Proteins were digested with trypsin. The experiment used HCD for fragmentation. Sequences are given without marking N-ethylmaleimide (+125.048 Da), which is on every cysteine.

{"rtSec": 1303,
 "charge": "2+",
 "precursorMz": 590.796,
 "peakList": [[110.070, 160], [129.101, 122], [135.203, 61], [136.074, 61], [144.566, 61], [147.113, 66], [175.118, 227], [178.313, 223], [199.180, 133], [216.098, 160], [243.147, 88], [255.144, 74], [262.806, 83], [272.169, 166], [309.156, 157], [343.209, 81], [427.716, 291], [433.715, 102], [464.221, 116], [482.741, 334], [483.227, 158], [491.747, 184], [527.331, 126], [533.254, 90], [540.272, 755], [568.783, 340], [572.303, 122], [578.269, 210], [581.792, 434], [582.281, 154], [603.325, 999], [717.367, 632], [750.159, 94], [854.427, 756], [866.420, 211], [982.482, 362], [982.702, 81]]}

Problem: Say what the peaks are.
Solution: 175.118 [y1 +R]; 272.169 [y2 +P]; 343.209 [y3 +A]; 603.325 [y5 +PY]; 717.367 [y6 +N]; 854.427 [y7 +H]; 427.716 [y7(2+)]; 982.482 [y8 +Q]; 491.747 [y8(2+)]; 540.272 [y9(2+) +P]; 464.221 [b4]; 578.269 [b5 +N]; 255.144 [y2-17]; 483.227 [y8-17(2+)]; 309.156 [b3-18]; 581.792 [prec-18(2+)]; 582.281 [prec-17(2+)]; 110.070 [imm. H]; 136.074 [imm. Y]

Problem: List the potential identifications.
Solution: TPQHNPYAPR
ID confidence: 0.99